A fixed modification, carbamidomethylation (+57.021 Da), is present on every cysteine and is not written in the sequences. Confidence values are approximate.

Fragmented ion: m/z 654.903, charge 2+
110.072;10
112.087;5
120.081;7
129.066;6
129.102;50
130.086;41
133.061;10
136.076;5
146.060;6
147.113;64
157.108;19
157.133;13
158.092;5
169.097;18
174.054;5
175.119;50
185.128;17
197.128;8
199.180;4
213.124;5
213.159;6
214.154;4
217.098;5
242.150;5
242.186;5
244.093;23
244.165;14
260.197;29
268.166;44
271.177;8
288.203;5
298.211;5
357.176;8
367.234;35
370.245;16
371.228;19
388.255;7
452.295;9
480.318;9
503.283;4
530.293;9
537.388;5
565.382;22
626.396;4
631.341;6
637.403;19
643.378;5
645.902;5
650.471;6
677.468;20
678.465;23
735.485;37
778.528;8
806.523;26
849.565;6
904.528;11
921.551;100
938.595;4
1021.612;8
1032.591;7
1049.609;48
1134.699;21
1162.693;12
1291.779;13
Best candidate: RPVVILGADQLK (confident, 99%)
Modifications: none
Molecular formula: C59H105N17O16
Bond coverage: 8 of 11
Measured neutral mass: 1307.791 Da
Matched peaks:
  112.087 imm R-NH3
  129.066 internal GA
  129.102 y1-H2O
  130.086 y1-NH3
  147.113 y1
  197.128 internal PV
  213.159 internal VI
  214.154 internal QL-CO
  242.150 internal QL
  242.186 y2-H2O
  244.093 internal DQ
  260.197 y2
  357.176 internal DQL
  370.245 y3-H2O
  371.228 y3-NH3
  388.255 y3
  452.295 b4
  503.283 y4
  537.388 a5
  565.382 b5
  631.341 y6
  645.902 precursor-H2O++
  650.471 a6
  678.465 b6
  735.485 b7
  778.528 a8
  806.523 b8
  904.528 b9-NH3
  921.551 b9
  1021.612 a10
  1032.591 b10-NH3
  1049.609 b10
  1134.699 a11
  1162.693 b11

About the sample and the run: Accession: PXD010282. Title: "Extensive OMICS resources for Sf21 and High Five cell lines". Species listed for the study: Spodoptera frugiperda and Trichoplusia ni. The proteins were cleaved with trypsin. Fragment peaks have been charge-reduced to 1+ wherever their charge could be determined.